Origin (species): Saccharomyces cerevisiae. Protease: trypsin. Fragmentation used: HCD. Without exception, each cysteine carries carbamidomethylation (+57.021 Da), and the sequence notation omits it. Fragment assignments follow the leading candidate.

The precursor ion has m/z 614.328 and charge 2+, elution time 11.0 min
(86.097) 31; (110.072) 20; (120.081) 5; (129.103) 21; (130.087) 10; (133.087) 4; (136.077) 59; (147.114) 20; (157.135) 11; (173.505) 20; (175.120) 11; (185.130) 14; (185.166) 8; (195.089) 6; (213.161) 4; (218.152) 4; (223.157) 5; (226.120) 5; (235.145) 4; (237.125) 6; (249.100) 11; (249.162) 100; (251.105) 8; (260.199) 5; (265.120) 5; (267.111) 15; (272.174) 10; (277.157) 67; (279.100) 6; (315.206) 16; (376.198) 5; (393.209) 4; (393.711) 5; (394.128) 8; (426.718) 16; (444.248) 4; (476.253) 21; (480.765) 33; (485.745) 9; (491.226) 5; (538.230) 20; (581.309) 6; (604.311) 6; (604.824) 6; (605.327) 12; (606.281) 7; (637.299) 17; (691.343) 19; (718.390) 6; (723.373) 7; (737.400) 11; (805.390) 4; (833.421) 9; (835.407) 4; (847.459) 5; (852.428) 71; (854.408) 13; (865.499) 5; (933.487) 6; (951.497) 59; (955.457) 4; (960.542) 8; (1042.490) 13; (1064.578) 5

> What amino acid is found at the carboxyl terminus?
It is lysine (K).

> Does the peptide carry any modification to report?
Yes, this peptide has deamidation on N4.

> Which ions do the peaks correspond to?
147.114 (y(1) +K) | 218.152 (y(2) +A) | 315.206 (y(3) +P) | 444.248 (y(4) +E) | 581.309 (y(5) +H) | 737.400 (y(7) +GV) | 852.428 (y(8) +N(deam)) | 426.718 (y(8)++) | 951.497 (y(9) +V) | 476.253 (y(9)++) | 1064.578 (y(10) +L) | 277.157 (b(2) +YL) | 129.103 (y(1)-H2O) | 130.087 (y(1)-NH3) | 835.407 (y(8)-NH3) | 933.487 (y(9)-H2O) | 249.162 (a(2)) | 605.327 (precursor-H2O++) | 185.166 (int. LV-CO) | 213.161 (int. LV) | 249.100 (int. HE-H2O) | 267.111 (int. HE) | 86.097 (imm(L/I)) | 110.072 (imm(H)) | 136.077 (imm(Y))

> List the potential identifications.
1. YLVN(deam)GVHEPAK (prob. 98%)

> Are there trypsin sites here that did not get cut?
Missed sites: 0.

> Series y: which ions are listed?
y1, y2, y3, y4, y5, y7, y8, y9 and y10.